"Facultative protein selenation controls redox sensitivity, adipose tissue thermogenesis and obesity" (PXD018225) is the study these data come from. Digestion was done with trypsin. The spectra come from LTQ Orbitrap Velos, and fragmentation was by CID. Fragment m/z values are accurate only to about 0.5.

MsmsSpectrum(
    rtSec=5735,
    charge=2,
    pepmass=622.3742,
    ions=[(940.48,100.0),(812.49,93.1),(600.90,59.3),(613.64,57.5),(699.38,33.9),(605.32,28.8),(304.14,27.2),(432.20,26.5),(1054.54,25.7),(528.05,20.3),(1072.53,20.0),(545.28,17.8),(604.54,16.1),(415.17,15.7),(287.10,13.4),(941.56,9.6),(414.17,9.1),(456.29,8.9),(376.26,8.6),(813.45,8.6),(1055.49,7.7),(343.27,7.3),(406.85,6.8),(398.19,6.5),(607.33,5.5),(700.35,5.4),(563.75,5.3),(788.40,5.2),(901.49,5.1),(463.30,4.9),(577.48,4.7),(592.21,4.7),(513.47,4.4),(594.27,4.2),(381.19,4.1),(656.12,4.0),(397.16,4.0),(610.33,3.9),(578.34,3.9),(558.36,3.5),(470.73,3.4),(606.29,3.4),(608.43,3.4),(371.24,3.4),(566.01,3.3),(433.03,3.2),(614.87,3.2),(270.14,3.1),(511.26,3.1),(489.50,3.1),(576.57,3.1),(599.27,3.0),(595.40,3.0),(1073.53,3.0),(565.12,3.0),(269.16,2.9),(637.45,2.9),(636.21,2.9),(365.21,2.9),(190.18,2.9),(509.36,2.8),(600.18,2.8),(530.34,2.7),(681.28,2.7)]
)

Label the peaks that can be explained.
304.14: y2
432.20: y3
545.28: y4
788.40: y6
901.49: y7
343.27: b1
456.29: b2
513.47: b3
699.38: b4
812.49: b5
940.48: b6
287.10: y2-NH3
414.17: y3-H2O
415.17: y3-NH3
613.64: prec-H2O++
433.03: y3 isotope
700.35: b4 isotope
813.45: b5 isotope
941.56: b6 isotope

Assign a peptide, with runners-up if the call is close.
(+229.16)-LLGWLQER
P(correct): 99%

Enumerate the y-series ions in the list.
y2, y3, y4, y6 and y7.

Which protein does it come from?
Inositol 1,4,5-trisphosphate receptor-interacting protein-like 2 (Itpripl2, Q3UV16), residues 358 to 365.